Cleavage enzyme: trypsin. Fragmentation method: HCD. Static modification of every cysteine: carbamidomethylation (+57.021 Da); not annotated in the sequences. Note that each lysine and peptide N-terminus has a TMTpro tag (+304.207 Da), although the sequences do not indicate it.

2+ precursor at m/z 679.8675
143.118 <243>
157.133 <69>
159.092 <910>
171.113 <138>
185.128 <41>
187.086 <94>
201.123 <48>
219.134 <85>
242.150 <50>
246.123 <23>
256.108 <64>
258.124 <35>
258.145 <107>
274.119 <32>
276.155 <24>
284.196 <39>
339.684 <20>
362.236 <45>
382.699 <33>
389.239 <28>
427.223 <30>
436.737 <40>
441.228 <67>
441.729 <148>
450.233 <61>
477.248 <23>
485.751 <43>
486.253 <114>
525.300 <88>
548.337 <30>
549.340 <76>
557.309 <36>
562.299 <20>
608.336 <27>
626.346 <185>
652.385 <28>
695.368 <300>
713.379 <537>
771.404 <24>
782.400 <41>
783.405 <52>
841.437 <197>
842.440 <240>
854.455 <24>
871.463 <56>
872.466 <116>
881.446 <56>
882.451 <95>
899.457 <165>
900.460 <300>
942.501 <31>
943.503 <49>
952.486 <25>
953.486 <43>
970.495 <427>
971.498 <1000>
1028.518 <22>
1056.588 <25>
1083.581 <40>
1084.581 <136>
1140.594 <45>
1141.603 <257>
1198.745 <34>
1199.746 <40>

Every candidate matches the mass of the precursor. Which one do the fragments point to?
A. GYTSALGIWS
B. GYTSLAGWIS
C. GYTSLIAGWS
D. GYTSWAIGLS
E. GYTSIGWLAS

D
How many b and y ions does each candidate match? 4 for A, 6 for B, 4 for C, 11 for D and 4 for E.

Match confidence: 99%
Fragment annotation:
159.092	imm. W
713.379	b(4)
970.495	b(6)
695.368	b(4)-H2O
143.118	internal IG-CO
626.346	b(3)
899.457	b(5)
171.113	internal IG
258.145	y(3)-H2O
525.300	b(2)
219.134	y(2)
157.133	internal AI-CO
256.108	internal SW-H2O
871.463	a(5)
881.446	b(5)-H2O
242.150	internal AIG
201.123	y(2)-H2O
362.236	b(1)
1140.594	b(8)
185.128	internal AI
1083.581	b(7)
284.196	internal IGL
258.124	internal WA
274.119	internal SW
942.501	a(6)
389.239	y(4)
608.336	b(3)-H2O
952.486	b(6)-H2O
276.155	y(3)
246.123	internal SW-CO